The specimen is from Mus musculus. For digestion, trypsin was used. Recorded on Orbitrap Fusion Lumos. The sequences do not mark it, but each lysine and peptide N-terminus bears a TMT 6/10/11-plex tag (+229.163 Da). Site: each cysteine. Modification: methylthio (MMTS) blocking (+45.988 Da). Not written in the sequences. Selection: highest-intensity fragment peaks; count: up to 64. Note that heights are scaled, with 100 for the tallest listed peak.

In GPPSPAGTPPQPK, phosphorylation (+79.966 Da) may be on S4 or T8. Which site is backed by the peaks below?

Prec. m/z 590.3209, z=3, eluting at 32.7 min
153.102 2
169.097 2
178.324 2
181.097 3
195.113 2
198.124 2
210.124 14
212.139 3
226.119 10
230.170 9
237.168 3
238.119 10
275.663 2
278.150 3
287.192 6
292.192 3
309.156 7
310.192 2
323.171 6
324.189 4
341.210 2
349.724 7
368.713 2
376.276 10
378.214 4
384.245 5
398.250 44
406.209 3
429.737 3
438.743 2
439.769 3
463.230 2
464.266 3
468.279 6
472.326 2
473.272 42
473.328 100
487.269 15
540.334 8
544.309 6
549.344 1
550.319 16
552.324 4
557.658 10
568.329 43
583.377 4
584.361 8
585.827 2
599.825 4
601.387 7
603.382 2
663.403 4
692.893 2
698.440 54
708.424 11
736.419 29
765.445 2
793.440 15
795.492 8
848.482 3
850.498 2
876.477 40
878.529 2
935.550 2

For b4 at 568.329, b6 at 736.419 and b7 at 793.440, T8 gives a match and placement on S4 gives none. Site assignment: T8 (GPPSPAGT[+79.9663]PPQPK).

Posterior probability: 0.99
Annotated peaks: internal-PA (169.097); internal-PP (195.113); internal-PQ-CO (198.124); internal-PQ (226.119); whole tag (230.170); y2(2+) (237.168); b1 (287.192); internal-PPQ (323.171); y4-NH3(2+) (341.210); y4(2+) (349.724); y1 (376.276); b2 (384.245); y5(2+) (398.250); y6-H3PO4(2+) (439.769); y7-H3PO4(2+) (468.279); y2 (473.328); a4 (540.334); b4-H2O (550.319); y9-H3PO4(2+) (552.324); p-H3PO4(3+) (557.658); b4 (568.329); y3-H2O (583.377); y3-NH3 (584.361); y3 (601.387); y12-H3PO4(2+) (692.893); y4 (698.440); a6 (708.424); b6 (736.419); a7 (765.445); b7 (793.440); y5 (795.492); b8-H3PO4 (876.477); y6-H3PO4 (878.529); y7-H3PO4 (935.550)